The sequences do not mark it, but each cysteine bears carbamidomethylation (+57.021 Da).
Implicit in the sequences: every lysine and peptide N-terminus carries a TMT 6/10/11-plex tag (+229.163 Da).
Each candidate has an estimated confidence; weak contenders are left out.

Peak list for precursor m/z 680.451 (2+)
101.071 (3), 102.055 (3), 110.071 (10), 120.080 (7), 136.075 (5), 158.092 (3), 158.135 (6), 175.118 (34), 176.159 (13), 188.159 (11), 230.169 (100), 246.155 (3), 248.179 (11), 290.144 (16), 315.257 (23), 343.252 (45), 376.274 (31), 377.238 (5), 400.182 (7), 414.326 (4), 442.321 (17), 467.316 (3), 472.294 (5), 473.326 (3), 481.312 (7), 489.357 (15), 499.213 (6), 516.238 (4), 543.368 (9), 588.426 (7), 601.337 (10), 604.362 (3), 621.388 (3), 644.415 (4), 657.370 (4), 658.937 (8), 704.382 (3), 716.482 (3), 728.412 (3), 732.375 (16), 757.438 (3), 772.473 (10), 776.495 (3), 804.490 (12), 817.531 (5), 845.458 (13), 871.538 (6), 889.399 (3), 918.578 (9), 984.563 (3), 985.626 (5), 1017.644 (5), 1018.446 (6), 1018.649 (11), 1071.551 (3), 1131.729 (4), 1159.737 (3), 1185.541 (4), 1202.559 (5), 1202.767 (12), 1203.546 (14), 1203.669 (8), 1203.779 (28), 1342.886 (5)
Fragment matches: 376.274 y1+, 489.357 y2+, 588.426 y3+, 716.482 y4+, 817.531 y5+, 918.578 y6+, 1017.644 y7+, 343.252 b1+, 442.321 b2+, 543.368 b3+, 644.415 b4+, 772.473 b5+, 871.538 b6+, 315.257 a1+, 414.326 a2+, 101.071 imm Q, 230.169 whole tag
Ranking:
- LVTTQVIK: near certain
Mods: only the fixed ones
Elemental formula: C57[13C]8H116N12[15N]2O16
Bond coverage: 7 of 7
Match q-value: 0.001
Organism: Nematostella vectensis
Neutral mass: 1358.887 Da

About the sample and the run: Sampled organism(s): Nematostella vectensis. Proteolytic enzyme: trypsin. The mass spectrometer was Q Exactive.